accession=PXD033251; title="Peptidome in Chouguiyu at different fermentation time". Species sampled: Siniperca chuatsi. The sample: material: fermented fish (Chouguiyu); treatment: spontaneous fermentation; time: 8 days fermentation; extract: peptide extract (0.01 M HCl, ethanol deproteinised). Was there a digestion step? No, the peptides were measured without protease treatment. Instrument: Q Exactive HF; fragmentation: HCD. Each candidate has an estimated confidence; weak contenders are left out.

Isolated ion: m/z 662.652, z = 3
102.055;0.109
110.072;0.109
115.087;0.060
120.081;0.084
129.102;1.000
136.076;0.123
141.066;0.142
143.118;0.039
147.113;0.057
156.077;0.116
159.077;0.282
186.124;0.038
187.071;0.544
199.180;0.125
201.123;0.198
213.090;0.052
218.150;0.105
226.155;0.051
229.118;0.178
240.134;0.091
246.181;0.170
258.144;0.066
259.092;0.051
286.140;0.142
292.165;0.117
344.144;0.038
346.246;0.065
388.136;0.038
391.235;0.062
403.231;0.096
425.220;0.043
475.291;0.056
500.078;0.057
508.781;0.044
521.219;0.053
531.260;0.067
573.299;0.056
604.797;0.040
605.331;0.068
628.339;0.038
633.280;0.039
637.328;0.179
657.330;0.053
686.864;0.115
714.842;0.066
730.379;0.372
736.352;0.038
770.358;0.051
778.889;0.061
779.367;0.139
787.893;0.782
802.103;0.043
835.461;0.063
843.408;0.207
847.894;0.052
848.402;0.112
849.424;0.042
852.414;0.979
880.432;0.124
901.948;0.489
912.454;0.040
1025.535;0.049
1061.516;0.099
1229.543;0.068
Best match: YKVEEEFPDLSKHNNH
Confidence: 90%
Share of listed intensity explained: 13%
Backbone bonds with an ion: 8 of 15
Source protein: creatine kinase (C7ASM1)
Measured neutral mass: 1984.934 Da
Residues whose order the peaks leave open: Y1-K2, P8-D9, S11-K12, H13-N15
Interpreted peaks:
mz,ion
102.06,E immonium
110.07,H immonium
120.08,F immonium
136.08,Y immonium
156.08,y1
292.17,b2
391.24,b3
425.22,y7²⁺
521.22,y4
531.26,y9²⁺
604.80,y10²⁺
736.35,y6
847.89,y14²⁺
849.42,y7
1061.52,y9